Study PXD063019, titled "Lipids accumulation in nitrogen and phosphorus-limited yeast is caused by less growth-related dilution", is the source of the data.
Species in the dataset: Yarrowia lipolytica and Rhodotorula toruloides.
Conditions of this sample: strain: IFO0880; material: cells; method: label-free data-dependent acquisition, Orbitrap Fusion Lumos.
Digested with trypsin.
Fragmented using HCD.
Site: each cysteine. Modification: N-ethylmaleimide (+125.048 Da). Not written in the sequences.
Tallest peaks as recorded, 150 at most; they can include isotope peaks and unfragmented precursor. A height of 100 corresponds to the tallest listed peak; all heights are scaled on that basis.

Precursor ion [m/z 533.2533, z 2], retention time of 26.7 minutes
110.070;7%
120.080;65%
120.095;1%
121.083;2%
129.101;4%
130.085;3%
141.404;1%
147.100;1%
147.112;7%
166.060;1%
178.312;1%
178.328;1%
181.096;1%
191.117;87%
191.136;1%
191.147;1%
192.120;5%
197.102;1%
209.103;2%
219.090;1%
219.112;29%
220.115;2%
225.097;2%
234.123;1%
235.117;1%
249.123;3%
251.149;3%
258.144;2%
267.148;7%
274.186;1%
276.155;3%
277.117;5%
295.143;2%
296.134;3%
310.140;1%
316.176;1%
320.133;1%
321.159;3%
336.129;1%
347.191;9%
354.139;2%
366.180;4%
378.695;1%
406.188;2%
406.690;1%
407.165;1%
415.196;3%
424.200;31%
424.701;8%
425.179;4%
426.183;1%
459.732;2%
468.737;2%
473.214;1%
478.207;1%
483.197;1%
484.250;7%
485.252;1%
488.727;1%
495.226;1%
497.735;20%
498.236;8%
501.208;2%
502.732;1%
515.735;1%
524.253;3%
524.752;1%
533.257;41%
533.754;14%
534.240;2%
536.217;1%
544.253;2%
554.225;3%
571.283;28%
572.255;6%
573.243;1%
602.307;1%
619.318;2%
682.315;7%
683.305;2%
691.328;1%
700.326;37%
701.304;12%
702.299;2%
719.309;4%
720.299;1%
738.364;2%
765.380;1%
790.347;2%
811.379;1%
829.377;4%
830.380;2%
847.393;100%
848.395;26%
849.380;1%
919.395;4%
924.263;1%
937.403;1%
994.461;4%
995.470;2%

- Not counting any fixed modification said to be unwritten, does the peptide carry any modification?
  No, there is none to report.

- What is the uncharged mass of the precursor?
  Applying (m/z − 1.00728) × 2 yields 1064.492 Da.

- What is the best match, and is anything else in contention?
    AFFESHAEK - 99%

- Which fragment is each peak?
  y1 147.112
y2 276.155
y3 347.191
y4 484.250
y5 571.283
y6 700.326
y7 847.393
y7++ 424.200
y8 994.461
y8++ 497.735
b2 219.112
b3 366.180
b4 495.226
b6 719.309
b7 790.347
b8 919.395
y1-H2O 129.101
y1-NH3 130.085
y2-H2O 258.144
y6-H2O 682.315
y6-NH3 683.305
y7-H2O 829.377
y7-H2O++ 415.196
y8-H2O++ 488.727
b6-H2O 701.304
a2 191.117
p-H2O++ 524.253
internal SH-CO 197.102
internal HA 209.103
internal SH 225.097
internal FE-CO 249.123
internal FF-CO 267.148
internal FE 277.117
internal FF 295.143
internal SHA 296.134
internal ESH-H2O 336.129
internal ESH 354.139
internal ESHA 425.179
internal FESH 501.208
H immonium 110.070
F immonium 120.080
F immonium 13C 121.083
a2 13C 192.120
b2 13C 220.115
y7++ 13C 424.701
internal ESHA 13C 426.183
y4 13C 485.252
y8++ 13C 498.236
p-H2O++ 13C 524.752
y7-H2O 13C 830.380
y7 13C 848.395
y8 13C 995.470

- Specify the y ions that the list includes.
  y1, y2, y3, y4, y5, y6, y7 and y8.

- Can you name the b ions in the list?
  b2, b3, b4, b6, b7 and b8.

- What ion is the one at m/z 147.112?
  That's y1 at m/z 147.112, in other words the last residue (K), charge 1+.

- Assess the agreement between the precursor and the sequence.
  Calculation gives m/z 533.2536, hence an error of -0.6 ppm.